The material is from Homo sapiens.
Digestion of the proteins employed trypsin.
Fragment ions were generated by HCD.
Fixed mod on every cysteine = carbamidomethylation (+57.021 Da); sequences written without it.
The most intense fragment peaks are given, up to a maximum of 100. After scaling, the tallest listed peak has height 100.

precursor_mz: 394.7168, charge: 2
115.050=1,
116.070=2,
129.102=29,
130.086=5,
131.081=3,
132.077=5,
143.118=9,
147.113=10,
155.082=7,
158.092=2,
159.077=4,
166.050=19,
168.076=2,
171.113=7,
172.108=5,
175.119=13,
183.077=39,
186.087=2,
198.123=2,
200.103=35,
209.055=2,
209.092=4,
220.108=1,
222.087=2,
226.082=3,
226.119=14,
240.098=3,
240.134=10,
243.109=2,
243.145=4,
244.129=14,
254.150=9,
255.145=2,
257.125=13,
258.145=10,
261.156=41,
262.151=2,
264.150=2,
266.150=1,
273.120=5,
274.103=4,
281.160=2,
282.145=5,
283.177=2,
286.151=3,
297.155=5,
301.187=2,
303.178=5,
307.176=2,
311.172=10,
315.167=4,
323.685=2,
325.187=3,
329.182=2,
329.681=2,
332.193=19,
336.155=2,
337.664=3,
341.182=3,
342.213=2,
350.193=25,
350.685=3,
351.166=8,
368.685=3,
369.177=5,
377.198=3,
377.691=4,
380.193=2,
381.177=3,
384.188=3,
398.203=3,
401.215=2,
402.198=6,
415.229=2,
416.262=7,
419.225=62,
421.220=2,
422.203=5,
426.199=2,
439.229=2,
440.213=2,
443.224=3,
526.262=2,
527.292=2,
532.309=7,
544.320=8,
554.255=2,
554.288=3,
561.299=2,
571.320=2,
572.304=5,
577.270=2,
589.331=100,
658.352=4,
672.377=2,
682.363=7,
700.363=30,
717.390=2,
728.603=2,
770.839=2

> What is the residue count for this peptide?
A total of 8 residues.

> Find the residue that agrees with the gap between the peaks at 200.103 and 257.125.
The distance between the peaks is 57.022, which fits the residue mass of glycine (G), 57.021.

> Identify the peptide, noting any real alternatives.
AQGISANK
Reliability: confident

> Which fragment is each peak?
- y1-H2O, 129.102
- y1-NH3, 130.086
- int. SA-CO, 131.081
- int. GI-CO, 143.118
- y1, 147.113
- int. QG-CO, 158.092
- int. SA, 159.077
- int. GI, 171.113
- a2, 172.108
- b2-NH3, 183.077
- int. QG, 186.087
- b2, 200.103
- b3-NH3, 240.098
- y2-H2O, 243.145
- y2-NH3, 244.129
- b3, 257.125
- y5-NH3++, 258.145
- y2, 261.156
- int. SAN, 273.120
- y3-NH3, 315.167
- int. GISA, 329.182
- y3, 332.193
- y7-H2O++, 350.193
- y7-NH3++, 350.685
- y4-H2O, 401.215
- y4-NH3, 402.198
- y4, 419.225
- b5-H2O, 439.229
- b5-NH3, 440.213
- y5, 532.309
- y6-H2O, 571.320
- y6-NH3, 572.304
- y6, 589.331
- y7-NH3, 700.363
- y7, 717.390

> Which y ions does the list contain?
y1, y2, y3, y4, y5, y6 and y7.

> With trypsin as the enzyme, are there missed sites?
No site was missed.